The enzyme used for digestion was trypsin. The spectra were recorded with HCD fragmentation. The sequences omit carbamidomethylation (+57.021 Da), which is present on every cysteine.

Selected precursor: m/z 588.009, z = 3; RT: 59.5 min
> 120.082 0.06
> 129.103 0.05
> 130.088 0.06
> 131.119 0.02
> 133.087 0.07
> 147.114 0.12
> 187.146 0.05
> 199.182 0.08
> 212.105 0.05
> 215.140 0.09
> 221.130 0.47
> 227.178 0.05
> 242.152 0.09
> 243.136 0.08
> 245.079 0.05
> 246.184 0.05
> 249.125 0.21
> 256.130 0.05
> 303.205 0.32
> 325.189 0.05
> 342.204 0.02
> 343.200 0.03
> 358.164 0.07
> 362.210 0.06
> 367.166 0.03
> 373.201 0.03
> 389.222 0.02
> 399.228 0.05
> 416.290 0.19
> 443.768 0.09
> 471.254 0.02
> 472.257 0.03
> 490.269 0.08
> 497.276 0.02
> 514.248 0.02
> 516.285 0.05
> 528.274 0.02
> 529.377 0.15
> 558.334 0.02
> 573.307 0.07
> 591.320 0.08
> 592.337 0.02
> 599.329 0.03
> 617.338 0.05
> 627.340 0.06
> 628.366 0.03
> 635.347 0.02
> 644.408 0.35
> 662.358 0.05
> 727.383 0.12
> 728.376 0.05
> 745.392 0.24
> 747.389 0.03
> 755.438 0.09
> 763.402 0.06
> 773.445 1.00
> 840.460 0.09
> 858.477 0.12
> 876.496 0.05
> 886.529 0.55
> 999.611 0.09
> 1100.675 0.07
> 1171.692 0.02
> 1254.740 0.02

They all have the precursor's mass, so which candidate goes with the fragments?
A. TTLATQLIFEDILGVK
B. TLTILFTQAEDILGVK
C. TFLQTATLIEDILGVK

C fits best.

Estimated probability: 99%
Ion assignments: immonium F 120.08, y1-H2O 129.10, y1-NH3 130.09, y1 147.11, internal-TL-CO 187.15, internal-LI-CO 199.18, internal-TL 215.14, a2 221.13, internal-LI 227.18, internal-LQ 242.15, internal-IE 243.14, internal-ED 245.08, y2 246.18, b2 249.13, y3 303.21, internal-LQT-H2O 325.19, internal-DIL 342.20, internal-LQT 343.20, internal-IED 358.16, b3 362.21, internal-FLQ 389.22, internal-DILG 399.23, y4 416.29, y8++ 443.77, b4-H2O 472.26, b4 490.27, y5 529.38, b5-H2O 573.31, b5 591.32, y12-NH3++ 628.37, y6 644.41, b6 662.36, b7-H2O 745.39, y7-H2O 755.44, b7 763.40, y7 773.45, b8-H2O 858.48, b8 876.50, y8 886.53, y9 999.61, y10 1100.68, y11 1171.69, y12-H2O 1254.74